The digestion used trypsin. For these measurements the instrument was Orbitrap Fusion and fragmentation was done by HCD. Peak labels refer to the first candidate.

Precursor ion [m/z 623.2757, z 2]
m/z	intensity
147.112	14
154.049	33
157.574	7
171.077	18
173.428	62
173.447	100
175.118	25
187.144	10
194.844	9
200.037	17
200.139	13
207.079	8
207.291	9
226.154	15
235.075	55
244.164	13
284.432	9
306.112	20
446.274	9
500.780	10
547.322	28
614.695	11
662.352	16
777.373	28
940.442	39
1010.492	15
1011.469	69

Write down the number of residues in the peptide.
Its length is 11 residues.

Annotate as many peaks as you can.
175.118,y1 +R
446.274,y4 +TLG
547.322,y5 +T
662.352,y6 +N(+0.98)
777.373,y7 +D
940.442,y8 +Y
1011.469,y9 +A
235.075,b2 +SM(+15.99)
306.112,b3 +A
171.077,b2-64
207.079,a2

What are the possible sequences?
SM(+15.99)AYDN(+0.98)TTLGR
Certainty: confident, 99%

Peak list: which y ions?
y1, y4, y5, y6, y7, y8 and y9.

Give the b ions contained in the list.
b2 and b3.

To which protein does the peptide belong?
Chaperone protein DnaK (dnaK, Q182E8), residues 418 to 428.